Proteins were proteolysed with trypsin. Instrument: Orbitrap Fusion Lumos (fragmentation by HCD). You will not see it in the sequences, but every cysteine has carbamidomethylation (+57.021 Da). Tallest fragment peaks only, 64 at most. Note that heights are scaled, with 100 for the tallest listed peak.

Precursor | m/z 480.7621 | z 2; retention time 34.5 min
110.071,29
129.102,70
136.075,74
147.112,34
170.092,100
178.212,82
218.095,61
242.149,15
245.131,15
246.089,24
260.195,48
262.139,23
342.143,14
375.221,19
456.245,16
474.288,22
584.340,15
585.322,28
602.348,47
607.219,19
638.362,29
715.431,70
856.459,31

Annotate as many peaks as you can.
129.102  y1-H2O
147.112  y1
218.095  a2
242.149  IQ internal
245.131  MI internal
246.089  b2
260.195  y2
342.143  b3-NH3
375.221  y3
456.245  IQVD internal
474.288  y4
584.340  y5-H2O
585.322  y5-NH3
602.348  y5
715.431  y6

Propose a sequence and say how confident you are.
#1 NMIQVDLK 99%

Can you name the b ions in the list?
b2.

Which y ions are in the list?
y1, y2, y3, y4, y5 and y6.

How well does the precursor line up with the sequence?
Theory gives m/z 480.7628; the error is then -1.4 ppm.